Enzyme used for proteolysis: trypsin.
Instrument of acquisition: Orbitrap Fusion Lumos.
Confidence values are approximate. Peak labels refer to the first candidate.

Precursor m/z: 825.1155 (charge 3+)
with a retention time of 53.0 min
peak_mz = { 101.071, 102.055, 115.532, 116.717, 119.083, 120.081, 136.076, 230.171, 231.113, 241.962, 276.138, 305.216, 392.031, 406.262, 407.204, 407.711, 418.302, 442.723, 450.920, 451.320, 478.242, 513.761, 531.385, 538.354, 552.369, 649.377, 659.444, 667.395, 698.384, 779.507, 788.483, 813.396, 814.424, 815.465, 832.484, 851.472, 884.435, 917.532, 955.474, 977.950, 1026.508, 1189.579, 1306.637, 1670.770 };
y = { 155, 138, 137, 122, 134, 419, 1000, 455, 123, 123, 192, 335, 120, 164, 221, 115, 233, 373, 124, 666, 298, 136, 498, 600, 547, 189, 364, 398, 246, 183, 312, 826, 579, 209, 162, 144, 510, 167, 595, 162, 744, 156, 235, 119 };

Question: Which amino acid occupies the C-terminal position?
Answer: That is lysine (K).

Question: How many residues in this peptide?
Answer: 15 residues in total.

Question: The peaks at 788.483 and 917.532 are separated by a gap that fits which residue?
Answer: Peak-to-peak difference 129.049; matches glutamate (E), residue mass 129.043.

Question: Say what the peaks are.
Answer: 101.071: Q immonium | 102.055: E immonium | 120.081: F immonium | 305.216: tag ion | 418.302: b1+ | 451.320: y1+ | 531.385: b2+ | 552.369: y2+ | 659.444: b3+ | 779.507: y4+ | 788.483: b4+ | 917.532: b5+ | 1306.637: b8+

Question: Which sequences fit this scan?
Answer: {"(tmtpro)-LLQEENC(cam)DIFQNLTK(tmtpro)": 0.99}

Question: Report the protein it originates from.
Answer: 3',5'-cyclic-AMP phosphodiesterase 4D (Pde4d, Q01063), residues 481 to 495.

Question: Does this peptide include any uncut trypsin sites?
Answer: No missed cleavages.

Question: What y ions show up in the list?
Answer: y1, y2 and y4.